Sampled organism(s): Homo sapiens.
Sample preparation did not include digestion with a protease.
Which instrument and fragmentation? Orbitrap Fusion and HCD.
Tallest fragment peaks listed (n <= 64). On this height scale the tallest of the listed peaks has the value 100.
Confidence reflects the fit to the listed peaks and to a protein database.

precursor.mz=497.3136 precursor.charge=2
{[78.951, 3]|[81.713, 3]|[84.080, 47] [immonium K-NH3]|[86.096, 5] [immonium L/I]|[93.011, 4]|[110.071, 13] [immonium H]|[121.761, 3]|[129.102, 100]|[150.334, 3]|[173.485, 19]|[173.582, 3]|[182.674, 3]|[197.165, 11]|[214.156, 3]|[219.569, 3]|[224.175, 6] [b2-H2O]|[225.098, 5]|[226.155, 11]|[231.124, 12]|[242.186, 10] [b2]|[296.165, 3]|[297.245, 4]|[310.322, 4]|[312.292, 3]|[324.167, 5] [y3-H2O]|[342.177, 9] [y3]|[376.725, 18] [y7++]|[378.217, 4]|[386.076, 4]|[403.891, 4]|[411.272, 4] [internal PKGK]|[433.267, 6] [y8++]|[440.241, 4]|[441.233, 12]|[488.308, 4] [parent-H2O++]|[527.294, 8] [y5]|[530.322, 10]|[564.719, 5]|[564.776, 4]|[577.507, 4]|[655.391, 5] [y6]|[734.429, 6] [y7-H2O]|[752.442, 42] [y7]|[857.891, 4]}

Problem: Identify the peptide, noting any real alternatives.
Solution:
* KLPKGKHSV - 99%

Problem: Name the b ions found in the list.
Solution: b2.

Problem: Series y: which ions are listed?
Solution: y3, y5, y6, y7 and y8.

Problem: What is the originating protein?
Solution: Poly [ADP-ribose] polymerase 1 (PARP1, P09874), residues 940 to 948.

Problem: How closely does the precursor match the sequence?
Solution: Theoretical m/z = 497.3138, thus error = -0.5 ppm.